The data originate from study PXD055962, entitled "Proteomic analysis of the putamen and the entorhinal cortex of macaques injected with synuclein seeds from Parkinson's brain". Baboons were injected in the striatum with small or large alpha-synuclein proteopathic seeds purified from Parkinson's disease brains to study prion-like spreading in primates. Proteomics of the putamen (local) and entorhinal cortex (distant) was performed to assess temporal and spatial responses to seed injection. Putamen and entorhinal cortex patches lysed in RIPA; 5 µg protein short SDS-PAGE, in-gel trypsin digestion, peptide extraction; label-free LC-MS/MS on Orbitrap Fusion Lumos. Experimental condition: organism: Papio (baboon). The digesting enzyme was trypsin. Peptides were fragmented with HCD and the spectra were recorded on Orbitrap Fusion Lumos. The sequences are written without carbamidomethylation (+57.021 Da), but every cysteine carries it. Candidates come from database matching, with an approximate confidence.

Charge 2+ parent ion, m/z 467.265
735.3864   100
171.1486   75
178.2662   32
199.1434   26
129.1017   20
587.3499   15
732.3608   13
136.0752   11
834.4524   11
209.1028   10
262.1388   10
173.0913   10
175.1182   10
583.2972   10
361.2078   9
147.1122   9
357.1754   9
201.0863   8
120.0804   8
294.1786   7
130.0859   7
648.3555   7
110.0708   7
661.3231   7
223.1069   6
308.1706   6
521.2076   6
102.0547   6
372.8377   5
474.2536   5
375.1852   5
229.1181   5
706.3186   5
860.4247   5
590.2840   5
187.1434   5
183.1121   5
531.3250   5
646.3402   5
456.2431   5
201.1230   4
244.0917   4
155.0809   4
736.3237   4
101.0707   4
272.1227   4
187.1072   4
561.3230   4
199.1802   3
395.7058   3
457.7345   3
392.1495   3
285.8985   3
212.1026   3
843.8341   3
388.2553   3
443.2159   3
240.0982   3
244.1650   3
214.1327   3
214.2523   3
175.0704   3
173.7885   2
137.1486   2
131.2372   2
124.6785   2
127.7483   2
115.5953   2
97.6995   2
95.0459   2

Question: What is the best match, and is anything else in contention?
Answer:
  VVSSSIVDK: 0.99

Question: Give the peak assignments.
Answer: 129.10 is y1-H2O | 130.09 is y1-NH3 | 147.11 is y1 | 171.15 is a2 | 175.07 is internal SS | 183.11 is internal SI-H2O | 187.11 is internal VS | 199.14 is b2 | 201.12 is internal SI | 262.14 is y2 | 361.21 is y3 | 375.19 is internal SSSI | 561.32 is y5 | 648.36 is y6 | 735.39 is y7 | 834.45 is y8

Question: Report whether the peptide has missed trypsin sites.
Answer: None.

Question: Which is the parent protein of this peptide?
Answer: 26S proteasome regulatory subunit 10B (A0A096NV31, Papio anubis), residues 212 to 220 (other genes whose proteins hold it: 1).